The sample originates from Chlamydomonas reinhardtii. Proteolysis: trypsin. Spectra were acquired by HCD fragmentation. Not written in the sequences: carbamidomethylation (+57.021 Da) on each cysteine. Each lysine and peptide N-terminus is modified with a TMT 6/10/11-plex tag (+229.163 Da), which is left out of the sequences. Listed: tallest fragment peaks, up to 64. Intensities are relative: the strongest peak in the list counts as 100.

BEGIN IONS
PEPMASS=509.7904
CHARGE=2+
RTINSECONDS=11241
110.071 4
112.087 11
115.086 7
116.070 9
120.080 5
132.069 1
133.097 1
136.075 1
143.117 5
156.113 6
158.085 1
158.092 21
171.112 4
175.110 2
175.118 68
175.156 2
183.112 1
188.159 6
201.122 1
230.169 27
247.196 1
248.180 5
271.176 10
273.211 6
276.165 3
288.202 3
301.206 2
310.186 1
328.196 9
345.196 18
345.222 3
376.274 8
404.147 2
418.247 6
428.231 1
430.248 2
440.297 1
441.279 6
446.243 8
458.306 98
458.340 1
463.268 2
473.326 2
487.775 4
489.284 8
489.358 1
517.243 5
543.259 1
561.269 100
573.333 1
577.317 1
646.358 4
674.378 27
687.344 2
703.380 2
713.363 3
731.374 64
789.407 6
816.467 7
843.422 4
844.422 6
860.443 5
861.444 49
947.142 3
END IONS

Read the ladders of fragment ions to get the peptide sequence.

The neutral mass is 1017.566 Da for the 2+ precursor at m/z 509.7904.

y ladder from the C-terminus, baseline water + proton = 19.018:
y1 175.118: +156.100 = R
y2 288.202: +113.084 = L/I
y3 345.222: +57.020 = G
y4 458.306: +113.084 = L/I
y5 573.333: +115.027 = D
y6 674.378: +101.045 = T
Interval from the last y ion to the full peptide (MH+): 344.20 = D with the terminal +229.16

b ladder from the N-terminus, baseline proton = 1.007:
b1 345.196: +344.189 = D with the terminal +229.16
b2 446.243: +101.047 = T
b3 561.269: +115.026 = D
b5 731.374: +170.105 = a gap that may be A + V, or G + L/I (this step gives no order)
Interval from the last b ion to the full peptide (MH+ less H2O): 269.19 = a gap that may be L/I + R (this step gives no order)

For the matched peptide, DTDLGLR, the calculated mass is 1017.566 Da. The masses do not tell L from I, so that choice is not read from the ladders.

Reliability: 0.99
Fragment annotation:
| m/z | ion |
|---|---|
| 112.09 | R-NH3 immonium |
| 143.12 | int. LG-CO |
| 158.09 | y1-NH3+ |
| 171.11 | int. LG |
| 175.12 | y1+ |
| 230.17 | intact tag |
| 271.18 | y2-NH3+ |
| 288.20 | y2+ |
| 328.20 | y3-NH3+ |
| 345.20 | b1+ |
| 345.22 | y3+ |
| 418.25 | a2+ |
| 428.23 | b2-H2O+ |
| 440.30 | y4-H2O+ |
| 441.28 | y4-NH3+ |
| 446.24 | b2+ |
| 458.31 | y4+ |
| 543.26 | b3-H2O+ |
| 561.27 | b3+ |
| 573.33 | y5+ |
| 674.38 | y6+ |
| 703.38 | a5+ |
| 713.36 | b5-H2O+ |
| 731.37 | b5+ |